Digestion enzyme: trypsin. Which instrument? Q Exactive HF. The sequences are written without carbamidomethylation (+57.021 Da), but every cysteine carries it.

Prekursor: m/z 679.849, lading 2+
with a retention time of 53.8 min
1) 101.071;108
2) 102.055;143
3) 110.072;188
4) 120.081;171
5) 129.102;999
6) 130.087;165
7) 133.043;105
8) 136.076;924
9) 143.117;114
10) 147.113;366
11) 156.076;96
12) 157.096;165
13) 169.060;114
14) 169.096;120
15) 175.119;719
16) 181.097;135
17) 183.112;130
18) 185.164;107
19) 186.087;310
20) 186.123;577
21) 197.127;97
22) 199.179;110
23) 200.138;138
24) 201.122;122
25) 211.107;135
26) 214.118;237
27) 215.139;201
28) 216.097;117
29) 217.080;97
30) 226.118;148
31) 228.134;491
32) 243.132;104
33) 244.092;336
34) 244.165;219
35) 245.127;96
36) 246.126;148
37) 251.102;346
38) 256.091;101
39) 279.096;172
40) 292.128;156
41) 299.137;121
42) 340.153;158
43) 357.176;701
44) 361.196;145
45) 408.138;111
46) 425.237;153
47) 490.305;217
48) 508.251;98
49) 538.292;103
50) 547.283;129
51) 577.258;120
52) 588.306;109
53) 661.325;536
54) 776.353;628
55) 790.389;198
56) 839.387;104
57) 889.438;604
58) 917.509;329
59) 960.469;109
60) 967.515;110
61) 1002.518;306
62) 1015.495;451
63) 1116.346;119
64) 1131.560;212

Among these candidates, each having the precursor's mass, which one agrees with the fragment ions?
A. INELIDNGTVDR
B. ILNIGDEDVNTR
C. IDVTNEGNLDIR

A = INELIDNGTVDR.

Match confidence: 99%
Marked peaks:
| m/z | ion |
|---|---|
| 175.12 | y1 |
| 357.18 | b3 |
| 776.35 | y7 |
| 889.44 | y8 |
| 661.33 | y6 |
| 228.13 | b2 |
| 1002.52 | y9 |
| 1131.56 | y10 |
| 340.15 | b3-NH3 |
| 102.06 | immonium E |
| 200.14 | a2 |
| 211.11 | b2-NH3 |
| 547.28 | y5 |